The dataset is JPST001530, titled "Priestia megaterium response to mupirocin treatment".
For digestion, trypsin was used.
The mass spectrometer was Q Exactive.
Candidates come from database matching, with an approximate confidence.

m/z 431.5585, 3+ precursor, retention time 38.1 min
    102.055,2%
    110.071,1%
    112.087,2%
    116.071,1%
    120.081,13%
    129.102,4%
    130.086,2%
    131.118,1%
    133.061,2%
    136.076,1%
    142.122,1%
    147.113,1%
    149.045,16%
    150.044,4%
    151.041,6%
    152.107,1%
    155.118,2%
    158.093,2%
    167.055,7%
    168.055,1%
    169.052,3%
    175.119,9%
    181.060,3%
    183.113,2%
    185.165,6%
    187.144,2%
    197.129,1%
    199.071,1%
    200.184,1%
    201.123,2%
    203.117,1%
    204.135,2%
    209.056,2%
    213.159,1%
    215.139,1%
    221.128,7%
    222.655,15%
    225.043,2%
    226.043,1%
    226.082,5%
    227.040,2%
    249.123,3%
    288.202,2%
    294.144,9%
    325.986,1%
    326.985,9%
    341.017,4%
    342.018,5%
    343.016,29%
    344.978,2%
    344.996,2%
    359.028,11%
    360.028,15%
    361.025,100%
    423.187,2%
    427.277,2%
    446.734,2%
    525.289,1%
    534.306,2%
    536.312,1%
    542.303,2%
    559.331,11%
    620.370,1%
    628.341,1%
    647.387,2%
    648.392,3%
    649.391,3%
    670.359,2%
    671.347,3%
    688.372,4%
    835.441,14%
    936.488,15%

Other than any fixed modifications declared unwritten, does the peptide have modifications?
Nope.

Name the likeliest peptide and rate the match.
ENITFEDRLR
Probability: 0.99

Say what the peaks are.
ion	m/z
a1	102.06
Imm-R-17	112.09
Imm-F	120.08
y1-17	158.09
y1	175.12
y3(2+)	222.66
b2-18	226.08
y2	288.20
y3-17	427.28
y8(2+)	525.29
y4-17	542.30
y4	559.33
y5-18	670.36
y5-17	671.35
y5	688.37
y6	835.44
y7	936.49

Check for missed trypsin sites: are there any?
1: after R8.

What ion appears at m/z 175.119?
It is y1 at m/z 175.119: the last residue (R), charge 1+.

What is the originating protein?
Probable transaldolase (fsa, A0A0B6ASN5), residues 35 to 44.

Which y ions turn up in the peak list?
y1, y2, y3, y4, y5, y6, y7 and y8.